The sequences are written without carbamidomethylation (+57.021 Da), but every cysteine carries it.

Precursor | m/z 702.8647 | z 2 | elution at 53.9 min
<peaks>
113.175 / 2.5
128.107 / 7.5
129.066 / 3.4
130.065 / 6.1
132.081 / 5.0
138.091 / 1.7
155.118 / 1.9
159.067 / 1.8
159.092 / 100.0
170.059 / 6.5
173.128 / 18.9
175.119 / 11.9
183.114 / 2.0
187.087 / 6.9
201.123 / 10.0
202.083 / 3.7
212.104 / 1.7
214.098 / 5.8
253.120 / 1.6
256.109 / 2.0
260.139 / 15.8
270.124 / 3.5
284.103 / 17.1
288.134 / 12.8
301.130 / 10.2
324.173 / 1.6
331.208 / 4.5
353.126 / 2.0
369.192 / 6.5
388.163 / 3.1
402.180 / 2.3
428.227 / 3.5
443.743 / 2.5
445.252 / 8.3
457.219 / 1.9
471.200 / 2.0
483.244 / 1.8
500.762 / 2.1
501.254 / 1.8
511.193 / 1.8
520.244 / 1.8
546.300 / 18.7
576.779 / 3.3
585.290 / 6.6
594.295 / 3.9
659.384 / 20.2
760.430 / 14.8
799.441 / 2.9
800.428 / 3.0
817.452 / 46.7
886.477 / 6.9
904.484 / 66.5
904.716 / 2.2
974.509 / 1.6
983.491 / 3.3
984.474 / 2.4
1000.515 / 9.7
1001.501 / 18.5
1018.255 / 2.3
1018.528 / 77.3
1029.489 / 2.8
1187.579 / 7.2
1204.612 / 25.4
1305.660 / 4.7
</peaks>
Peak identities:
159.092,immonium W
173.128,a2
175.119,y1
183.114,b2-H2O
201.123,b2
202.083,internal NS
260.139,internal TW-CO
270.124,internal TW-H2O
288.134,internal TW
301.130,internal WN
331.208,y3
369.192,b3-H2O
388.163,internal WNS
402.180,internal TWN
428.227,y4-NH3
443.743,y9-H2O²⁺
445.252,y4
500.762,y10-H2O²⁺
546.300,y5
594.295,y11-NH3²⁺
659.384,y6
760.430,y7
799.441,y8-H2O
800.428,y8-NH3
817.452,y8
886.477,y9-H2O
904.484,y9
1000.515,y10-H2O
1001.501,y10-NH3
1018.528,y10
1187.579,y11-NH3
1204.612,y11
1305.660,y12
Leading candidate: VTWNSGTLTNGVR, 0.99
Elemental formula: C60H97N19O20
Calculated mass: 1403.7157 Da
Precursor mass error: -0.6 ppm
Share of listed intensity explained: 83%
Bonds covered: 11 of 12
Measured neutral mass: 1403.715 Da
Specificity: one end was not made by the enzyme
Stretches of unproven order: G11-V12

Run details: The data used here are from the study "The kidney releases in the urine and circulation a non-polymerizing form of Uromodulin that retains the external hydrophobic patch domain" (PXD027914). Organism(s): Homo sapiens. Conditions of this sample: material: urine; method: Orbitrap Exploris 480, FAIMS 3 compensation voltages, 180 min gradient. The peptides result from digestion with trypsin. Peptide fragmentation: HCD.